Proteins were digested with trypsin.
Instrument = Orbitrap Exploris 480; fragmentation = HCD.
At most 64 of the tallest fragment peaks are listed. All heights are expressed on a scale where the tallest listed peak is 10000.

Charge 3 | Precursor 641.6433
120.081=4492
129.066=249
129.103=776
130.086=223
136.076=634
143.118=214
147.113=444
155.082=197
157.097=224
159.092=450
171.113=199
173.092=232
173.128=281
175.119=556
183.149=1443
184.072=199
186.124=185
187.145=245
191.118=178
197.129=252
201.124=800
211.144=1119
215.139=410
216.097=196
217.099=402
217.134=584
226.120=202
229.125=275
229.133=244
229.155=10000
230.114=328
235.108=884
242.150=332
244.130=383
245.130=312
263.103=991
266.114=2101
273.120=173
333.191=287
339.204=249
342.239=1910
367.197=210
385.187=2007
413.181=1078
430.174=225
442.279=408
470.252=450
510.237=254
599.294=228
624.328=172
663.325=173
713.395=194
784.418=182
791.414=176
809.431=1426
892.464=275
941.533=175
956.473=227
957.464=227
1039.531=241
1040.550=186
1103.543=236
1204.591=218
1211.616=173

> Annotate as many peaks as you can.
y1 +K (147.113) | y2 +W (333.191) | y3 +H (470.252) | y4 +E (599.294) | y6 +PL (809.431) | y7 +M(ox) (956.473) | y8 +F (1103.543) | y9 +T (1204.591) | b2 +FD (263.103) | y1-H2O (129.103) | y1-NH3 (130.086) | y6-H2O (791.414) | y7-CH4SO (892.464) | y8-CH4SO (1039.531) | y10-CH4SO (1211.616) | a2 (235.108) | int. SGA (216.097) | int. AAT-H2O (226.120) | int. AAT (244.130) | int. GSGA (273.120) | int. PLEHW (663.325) | imm(F) (120.081) | imm(W) (159.092)

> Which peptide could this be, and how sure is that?
FDLGSGAATFM(ox)PLEHWK
Assignment confidence: 99%
Could also be: none close

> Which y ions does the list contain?
y1, y2, y3, y4, y6, y7, y8 and y9.

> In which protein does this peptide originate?
Eukaryotic translation initiation factor 3 subunit C (NIP1, A0ABP0DK83, Sporothrix epigloea), residues 308 to 324.